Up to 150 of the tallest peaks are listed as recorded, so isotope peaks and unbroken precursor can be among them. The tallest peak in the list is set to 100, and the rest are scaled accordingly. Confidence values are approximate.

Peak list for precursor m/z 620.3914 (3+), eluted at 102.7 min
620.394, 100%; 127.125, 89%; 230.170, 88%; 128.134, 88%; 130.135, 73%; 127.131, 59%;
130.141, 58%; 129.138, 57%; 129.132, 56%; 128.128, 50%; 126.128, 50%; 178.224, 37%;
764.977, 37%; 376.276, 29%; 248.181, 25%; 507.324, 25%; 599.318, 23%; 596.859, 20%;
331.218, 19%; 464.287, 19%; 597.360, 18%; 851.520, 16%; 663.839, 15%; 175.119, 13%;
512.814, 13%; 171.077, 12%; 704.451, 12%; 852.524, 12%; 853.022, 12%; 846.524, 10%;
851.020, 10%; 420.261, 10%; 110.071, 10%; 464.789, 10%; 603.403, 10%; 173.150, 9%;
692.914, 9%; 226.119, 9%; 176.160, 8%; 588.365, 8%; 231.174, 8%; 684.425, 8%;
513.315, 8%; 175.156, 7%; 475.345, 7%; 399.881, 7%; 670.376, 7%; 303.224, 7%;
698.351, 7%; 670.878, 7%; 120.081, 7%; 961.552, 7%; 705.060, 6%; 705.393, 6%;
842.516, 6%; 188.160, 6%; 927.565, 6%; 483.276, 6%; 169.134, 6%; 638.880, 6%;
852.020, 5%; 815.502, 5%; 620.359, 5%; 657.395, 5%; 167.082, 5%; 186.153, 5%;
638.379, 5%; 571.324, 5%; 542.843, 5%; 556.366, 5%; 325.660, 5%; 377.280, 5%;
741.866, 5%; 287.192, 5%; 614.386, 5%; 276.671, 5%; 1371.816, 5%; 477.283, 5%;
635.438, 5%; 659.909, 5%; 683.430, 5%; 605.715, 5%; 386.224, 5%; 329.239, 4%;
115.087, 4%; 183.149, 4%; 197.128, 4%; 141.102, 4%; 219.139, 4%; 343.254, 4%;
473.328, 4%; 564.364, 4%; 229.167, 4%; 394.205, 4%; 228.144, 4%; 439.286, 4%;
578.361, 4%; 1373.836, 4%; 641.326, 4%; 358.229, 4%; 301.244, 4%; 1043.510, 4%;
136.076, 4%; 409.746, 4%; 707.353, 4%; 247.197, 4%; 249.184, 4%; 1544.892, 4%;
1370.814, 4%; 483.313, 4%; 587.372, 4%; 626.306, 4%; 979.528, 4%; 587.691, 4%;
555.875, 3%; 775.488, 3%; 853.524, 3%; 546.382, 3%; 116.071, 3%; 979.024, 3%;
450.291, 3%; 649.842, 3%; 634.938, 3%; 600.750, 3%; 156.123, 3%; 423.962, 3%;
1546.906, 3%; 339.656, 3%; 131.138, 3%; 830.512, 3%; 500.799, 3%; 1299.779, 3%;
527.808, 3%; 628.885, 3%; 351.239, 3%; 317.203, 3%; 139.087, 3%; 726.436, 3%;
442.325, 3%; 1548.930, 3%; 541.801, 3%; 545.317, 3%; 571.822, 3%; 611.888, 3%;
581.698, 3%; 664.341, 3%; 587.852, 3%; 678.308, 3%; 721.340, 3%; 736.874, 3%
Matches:
1. (tmt)-TPIK(tmt)DAATGAVK(tmt) - 99%
PTMs: a TMT 6/10/11-plex tag on the N-terminus, a TMT 6/10/11-plex tag on K4 and a TMT 6/10/11-plex tag on K12
Molecular formula: C75[13C]12H150N17[15N]3O23
Calculated mass: 1858.1496 Da
Mass error: +1.5 ppm
Intensity explained: 58%
Cleavages seen: 10 of 11
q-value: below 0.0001
From protein: Very long-chain specific acyl-CoA dehydrogenase, mitochondrial (Acadvl, P50544)
Residues: 266-277
Precursor neutral mass: 1858.152 Da
Residues whose order the peaks leave open: P2-I3
Fragment annotation: parent^3+ (620.394); reporter ion (127.125); cleaved tag (230.170); reporter ion (128.134); reporter ion (130.135); reporter ion (127.131); reporter ion (130.141); reporter ion (129.138); reporter ion (129.132); reporter ion (128.128); reporter ion (126.128); y11^2+ (764.977); y1 (376.276); b5^2+ (507.324); b1 (331.218); y5 (704.451); y7 (846.524); y4 (603.403); b10^2+ (692.914); cleaved tag isotope (231.174); y2 (475.345); a1 (303.224); y8 (961.552); b9^2+ (657.395); b6^2+ (542.843); y1 isotope (377.280); parent-H2O^3+ (614.386); y9^2+ (659.909); int. PIK(tmt)D (683.430); b7^2+ (578.361); y6 (775.488); y3 (546.382); reporter ion (131.138); b8^2+ (628.885)

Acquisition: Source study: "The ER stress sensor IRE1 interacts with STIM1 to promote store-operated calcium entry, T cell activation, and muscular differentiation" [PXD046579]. Sample source (organism): Mus musculus. Phosphoproteomic comparison of IRE1 knockout mouse embryonic fibroblasts with knockout cells re-expressing HA-tagged IRE1, grown in 25 mM glucose medium. Biological replicates of both genotypes were TMT-labelled, pooled and analysed in a single multiplexed run after phosphopeptide enrichment. Lysis, trypsin digestion, TMT labelling, pooling, Fe-NTA phosphopeptide enrichment; nanoLC C18 180 min gradient on Orbitrap Fusion Lumos, DDA with HCD MS2 in Orbitrap. Digestion enzyme: trypsin. MS instrument: Orbitrap Fusion Lumos | fragmentation: HCD.